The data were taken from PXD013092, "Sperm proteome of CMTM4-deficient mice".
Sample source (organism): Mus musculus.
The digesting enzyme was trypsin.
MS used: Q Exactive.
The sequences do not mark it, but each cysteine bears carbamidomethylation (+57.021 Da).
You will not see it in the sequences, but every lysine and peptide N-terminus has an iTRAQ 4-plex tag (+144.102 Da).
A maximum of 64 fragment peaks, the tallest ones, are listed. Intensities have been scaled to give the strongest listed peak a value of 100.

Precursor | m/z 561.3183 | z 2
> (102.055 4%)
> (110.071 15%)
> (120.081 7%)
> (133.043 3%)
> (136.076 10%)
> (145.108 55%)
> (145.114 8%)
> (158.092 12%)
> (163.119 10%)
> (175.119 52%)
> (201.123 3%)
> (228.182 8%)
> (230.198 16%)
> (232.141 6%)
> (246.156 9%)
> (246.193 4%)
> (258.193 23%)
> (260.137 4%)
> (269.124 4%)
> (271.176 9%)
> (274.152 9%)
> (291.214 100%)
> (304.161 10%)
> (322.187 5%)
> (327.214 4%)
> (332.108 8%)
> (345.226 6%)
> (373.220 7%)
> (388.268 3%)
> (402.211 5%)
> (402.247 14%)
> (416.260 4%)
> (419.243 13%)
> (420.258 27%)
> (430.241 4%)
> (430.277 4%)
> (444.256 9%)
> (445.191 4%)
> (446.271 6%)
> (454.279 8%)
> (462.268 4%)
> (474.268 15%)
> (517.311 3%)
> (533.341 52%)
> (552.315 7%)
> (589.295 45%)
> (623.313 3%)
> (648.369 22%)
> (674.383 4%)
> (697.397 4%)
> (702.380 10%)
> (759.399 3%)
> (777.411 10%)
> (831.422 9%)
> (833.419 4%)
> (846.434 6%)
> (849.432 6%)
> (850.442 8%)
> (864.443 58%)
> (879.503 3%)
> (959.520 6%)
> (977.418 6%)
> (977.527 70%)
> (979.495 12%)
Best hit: LSEDLEK [medium, 70%] / ISEDLEK [very low, 30%]
I/L variants: identical fragment masses.
Neutral mass: 1120.622 Da
Annotated peaks for the leading candidate:
| m/z | ion |
|---|---|
| 102.055 | immonium E |
| 145.108 | tag ion |
| 230.198 | a1 |
| 258.193 | b1 |
| 291.214 | y1 |
| 327.214 | b2-H2O |
| 332.108 | SED internal |
| 345.226 | b2 |
| 402.247 | y2-H2O |
| 420.258 | y2 |
| 445.191 | SEDL internal |
| 446.271 | a3 |
| 474.268 | b3 |
| 533.341 | y3 |
| 552.315 | precursor-H2O++ |
| 589.295 | b4 |
| 648.369 | y4 |
| 674.383 | a5 |
| 702.380 | b5 |
| 759.399 | y5-H2O |
| 777.411 | y5 |
| 831.422 | b6 |
| 846.434 | y6-H2O |
| 864.443 | y6 |